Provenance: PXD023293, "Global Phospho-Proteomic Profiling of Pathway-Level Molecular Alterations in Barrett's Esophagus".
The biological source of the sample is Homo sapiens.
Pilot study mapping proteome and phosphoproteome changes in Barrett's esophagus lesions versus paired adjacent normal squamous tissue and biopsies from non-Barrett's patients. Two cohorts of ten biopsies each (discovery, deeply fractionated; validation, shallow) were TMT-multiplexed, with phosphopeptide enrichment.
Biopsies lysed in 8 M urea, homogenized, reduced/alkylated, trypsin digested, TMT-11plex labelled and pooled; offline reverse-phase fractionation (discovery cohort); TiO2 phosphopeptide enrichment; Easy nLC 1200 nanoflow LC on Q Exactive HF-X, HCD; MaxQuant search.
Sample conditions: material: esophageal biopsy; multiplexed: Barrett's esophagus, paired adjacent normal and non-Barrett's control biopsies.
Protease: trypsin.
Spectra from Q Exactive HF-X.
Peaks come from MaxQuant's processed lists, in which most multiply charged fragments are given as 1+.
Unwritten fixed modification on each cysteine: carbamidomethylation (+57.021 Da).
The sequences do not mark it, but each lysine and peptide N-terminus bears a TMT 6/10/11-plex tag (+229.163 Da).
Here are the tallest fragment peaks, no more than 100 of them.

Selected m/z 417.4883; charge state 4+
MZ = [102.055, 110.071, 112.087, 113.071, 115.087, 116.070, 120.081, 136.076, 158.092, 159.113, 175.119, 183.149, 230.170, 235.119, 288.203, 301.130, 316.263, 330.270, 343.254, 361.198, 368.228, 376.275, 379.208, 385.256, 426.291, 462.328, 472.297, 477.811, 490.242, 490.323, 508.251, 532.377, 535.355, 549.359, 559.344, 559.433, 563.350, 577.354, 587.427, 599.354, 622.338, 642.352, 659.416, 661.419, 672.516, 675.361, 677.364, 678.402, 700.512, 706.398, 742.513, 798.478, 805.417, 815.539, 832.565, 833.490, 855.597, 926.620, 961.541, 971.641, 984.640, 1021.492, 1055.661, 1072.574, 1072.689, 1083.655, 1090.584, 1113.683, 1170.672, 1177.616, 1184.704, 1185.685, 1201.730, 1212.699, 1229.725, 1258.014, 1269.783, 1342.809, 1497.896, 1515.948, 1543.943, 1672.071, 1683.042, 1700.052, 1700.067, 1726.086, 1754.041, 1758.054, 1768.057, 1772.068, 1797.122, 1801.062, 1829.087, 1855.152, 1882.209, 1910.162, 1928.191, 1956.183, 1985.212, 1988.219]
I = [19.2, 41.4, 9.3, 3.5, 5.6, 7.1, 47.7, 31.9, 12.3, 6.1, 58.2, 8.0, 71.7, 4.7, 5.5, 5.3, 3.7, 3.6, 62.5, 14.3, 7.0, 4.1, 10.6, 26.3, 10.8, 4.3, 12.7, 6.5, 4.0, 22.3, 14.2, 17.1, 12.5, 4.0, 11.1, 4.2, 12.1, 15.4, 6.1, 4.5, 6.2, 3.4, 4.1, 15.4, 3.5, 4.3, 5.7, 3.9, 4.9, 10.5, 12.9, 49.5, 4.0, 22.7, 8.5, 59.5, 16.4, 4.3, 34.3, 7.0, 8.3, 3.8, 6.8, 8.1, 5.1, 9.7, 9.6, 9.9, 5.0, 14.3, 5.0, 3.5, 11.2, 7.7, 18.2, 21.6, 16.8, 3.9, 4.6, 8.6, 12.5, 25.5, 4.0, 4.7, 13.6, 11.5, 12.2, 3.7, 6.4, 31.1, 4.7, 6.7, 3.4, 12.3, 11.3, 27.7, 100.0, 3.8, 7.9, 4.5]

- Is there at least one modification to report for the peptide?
  Negative.

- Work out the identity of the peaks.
  * 175.119 = y1
* 532.377 = y2
* 661.419 = y3
* 798.478 = y4
* 961.541 = y5
* 1090.584 = y6
* 1177.616 = y7
* 343.254 = b1
* 490.323 = b2
* 577.354 = b3
* 706.398 = b4
* 158.092 = y1-NH3
* 1072.574 = y6-H2O
* 559.344 = b3-H2O
* 462.328 = a2
* 549.359 = a3
* 678.402 = a4
* 102.055 = E immonium
* 110.071 = H immonium
* 112.087 = R-NH3 immonium
* 120.081 = F immonium
* 136.076 = Y immonium
* 230.170 = cleaved tag

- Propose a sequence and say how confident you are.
    LFSEYHEKR: confident, 99%

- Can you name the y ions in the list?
  y1, y2, y3, y4, y5, y6 and y7.

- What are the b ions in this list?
  b1, b2, b3 and b4.

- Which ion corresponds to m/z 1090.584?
  The m/z 1090.584 peak is y6, meaning the last 6 residues (EYHEKR), charge 1+.